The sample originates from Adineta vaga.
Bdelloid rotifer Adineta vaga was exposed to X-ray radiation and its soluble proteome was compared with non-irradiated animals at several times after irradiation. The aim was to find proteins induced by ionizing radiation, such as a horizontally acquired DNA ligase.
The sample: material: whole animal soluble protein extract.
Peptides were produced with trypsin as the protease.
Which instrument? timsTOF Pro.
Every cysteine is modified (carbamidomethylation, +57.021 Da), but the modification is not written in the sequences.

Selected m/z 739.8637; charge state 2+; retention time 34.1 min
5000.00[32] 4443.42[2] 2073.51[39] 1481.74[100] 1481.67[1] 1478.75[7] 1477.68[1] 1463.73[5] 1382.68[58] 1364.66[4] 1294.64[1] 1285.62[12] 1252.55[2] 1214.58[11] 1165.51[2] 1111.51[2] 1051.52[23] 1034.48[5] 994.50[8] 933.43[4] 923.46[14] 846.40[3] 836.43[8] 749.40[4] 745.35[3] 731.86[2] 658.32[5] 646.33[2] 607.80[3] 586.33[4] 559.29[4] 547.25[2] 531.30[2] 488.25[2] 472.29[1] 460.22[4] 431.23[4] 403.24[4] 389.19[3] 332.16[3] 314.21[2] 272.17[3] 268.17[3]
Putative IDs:
#1 LLSMTSTSPEQER - 0.90
Mods: none; Molecular formula: C60H103N17O24S; Error: +3.1 ppm; Share of listed intensity explained: 7%; Cleavages seen: 7 of 12; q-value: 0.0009; Measured neutral mass: 1477.713 Da; Residues the ladder does not order: P9-R13
Ion assignments:
- y5, 658.32
- y6, 745.35
- y7, 846.40
- y8, 933.43
- y9, 1034.48
- y10, 1165.51
- y11, 1252.55
- b3, 314.21